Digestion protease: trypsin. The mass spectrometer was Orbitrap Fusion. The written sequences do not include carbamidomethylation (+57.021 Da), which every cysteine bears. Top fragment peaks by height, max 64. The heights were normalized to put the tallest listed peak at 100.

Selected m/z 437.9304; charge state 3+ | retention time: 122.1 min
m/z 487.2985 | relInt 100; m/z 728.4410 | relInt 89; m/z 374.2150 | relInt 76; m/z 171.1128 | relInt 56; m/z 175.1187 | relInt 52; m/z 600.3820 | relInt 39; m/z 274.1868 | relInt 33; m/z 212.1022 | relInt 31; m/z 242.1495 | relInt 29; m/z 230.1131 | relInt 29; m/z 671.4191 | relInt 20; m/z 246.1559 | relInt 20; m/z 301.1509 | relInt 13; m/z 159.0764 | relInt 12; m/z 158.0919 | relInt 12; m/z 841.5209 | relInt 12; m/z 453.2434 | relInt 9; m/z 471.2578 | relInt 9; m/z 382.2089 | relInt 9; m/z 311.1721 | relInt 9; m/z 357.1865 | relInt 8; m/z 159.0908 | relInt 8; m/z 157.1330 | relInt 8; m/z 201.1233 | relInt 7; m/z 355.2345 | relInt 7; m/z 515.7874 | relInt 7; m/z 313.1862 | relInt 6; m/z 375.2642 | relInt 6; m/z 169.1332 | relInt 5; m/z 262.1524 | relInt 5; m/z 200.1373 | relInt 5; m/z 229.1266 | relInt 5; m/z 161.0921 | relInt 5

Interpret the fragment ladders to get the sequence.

The precursor ion at m/z 437.9304 carries charge 3+, so its neutral mass is 1310.769 Da.

With water plus a proton (19.018) as the starting point, the y ladder from the C-terminus reads:
y1 175.1187: +156.1009 = R
y2 246.1559: +71.0372 = A
y3 374.2150: +128.0591 = Q
y4 487.2985: +113.0835 = L/I
y5 600.3820: +113.0835 = L/I
y6 671.4191: +71.0371 = A
y7 728.4410: +57.0219 = G
y8 841.5209: +113.0799 = L/I
Whole peptide (MH+) minus the last y ion: 470.26 = an unread stretch

b ions, from the N-terminus, starting at a proton (1.007):
b2 171.1128: +170.1055 = possibly A + V, or G + L/I
b3 242.1495: +71.0367 = A
b(n) 471.2578: +229.1083 = possibly Q + T

So far the sequence reads <170.1055>A<229.1083>LGALLQAR, with masses in place of the unread parts. L stands for leucine or isoleucine, which have the same mass.

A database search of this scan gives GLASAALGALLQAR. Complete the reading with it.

GL accounts for the 170.1055 gap (calc. 170.106).
SAA accounts for the 229.1083 gap (calc. 229.106).
The whole peptide comes to 1310.767 Da, against 1310.769 measured.

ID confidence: near certain
Fragment annotation:
y1-17: 158.0919
internal AS: 159.0764
b2: 171.1128
y1: 175.1187
internal ASA-18: 212.1022
y2-17: 229.1266
internal ASA: 230.1131
b3: 242.1495
y2: 246.1559
internal ASAA: 301.1509
b4-18: 311.1721
internal LQA: 313.1862
internal LLQ: 355.2345
y3-17: 357.1865
y3: 374.2150
b5-18: 382.2089
b6-18: 453.2434
b6: 471.2578
y4: 487.2985
y5: 600.3820
y6: 671.4191
y7: 728.4410
y8: 841.5209